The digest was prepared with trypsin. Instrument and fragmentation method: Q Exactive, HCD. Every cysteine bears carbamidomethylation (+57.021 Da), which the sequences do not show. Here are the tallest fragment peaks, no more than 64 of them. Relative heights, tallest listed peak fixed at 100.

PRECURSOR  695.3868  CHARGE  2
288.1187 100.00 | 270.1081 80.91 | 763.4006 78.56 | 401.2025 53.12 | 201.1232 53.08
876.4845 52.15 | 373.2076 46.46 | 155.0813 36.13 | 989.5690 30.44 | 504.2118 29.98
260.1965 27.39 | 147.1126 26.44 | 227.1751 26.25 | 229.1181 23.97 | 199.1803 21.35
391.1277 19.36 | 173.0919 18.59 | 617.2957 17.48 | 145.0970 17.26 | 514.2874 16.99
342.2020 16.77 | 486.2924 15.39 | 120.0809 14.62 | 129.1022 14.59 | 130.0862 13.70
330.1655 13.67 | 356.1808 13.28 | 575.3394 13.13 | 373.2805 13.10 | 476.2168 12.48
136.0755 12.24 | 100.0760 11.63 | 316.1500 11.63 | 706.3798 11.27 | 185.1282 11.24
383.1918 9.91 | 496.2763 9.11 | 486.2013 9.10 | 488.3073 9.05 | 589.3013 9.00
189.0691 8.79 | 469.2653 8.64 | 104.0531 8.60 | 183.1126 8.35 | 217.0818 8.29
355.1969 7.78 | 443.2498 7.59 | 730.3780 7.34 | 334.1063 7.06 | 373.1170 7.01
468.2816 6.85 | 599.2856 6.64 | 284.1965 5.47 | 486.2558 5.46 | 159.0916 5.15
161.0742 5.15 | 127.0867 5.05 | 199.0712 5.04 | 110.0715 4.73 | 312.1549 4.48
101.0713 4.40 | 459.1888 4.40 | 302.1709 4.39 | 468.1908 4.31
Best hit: unidentified